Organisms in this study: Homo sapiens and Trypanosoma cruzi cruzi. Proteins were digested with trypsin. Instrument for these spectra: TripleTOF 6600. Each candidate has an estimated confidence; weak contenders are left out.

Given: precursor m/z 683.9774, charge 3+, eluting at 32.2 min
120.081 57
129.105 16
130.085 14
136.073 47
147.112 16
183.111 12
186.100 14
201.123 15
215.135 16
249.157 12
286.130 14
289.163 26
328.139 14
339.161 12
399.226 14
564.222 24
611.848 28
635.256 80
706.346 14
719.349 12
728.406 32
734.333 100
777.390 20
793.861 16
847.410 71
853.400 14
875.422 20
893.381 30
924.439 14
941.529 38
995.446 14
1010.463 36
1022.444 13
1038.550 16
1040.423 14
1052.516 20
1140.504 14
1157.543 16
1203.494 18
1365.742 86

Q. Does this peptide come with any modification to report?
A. Yes - oxidation on M8 and carbamidomethylation on C14.

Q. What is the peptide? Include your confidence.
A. YAQTPANM(+15.99)FYIVAC(+57.02)DNR [confident, 99%]

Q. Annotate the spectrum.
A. 120.081 (imm(F)), 136.073 (imm(Y)), 289.163 (y2), 564.222 (y4), 635.256 (y5), 734.333 (y6), 793.861 (y13²⁺), 847.410 (y7), 893.381 (b8), 1010.463 (y8), 1022.444 (b9-H2O), 1140.504 (y9-NH3), 1157.543 (y9)

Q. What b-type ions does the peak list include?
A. b8.

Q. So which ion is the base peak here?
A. Peak at m/z 734.333, assigned y6: the last 6 residues (VACDNR), charge 1+.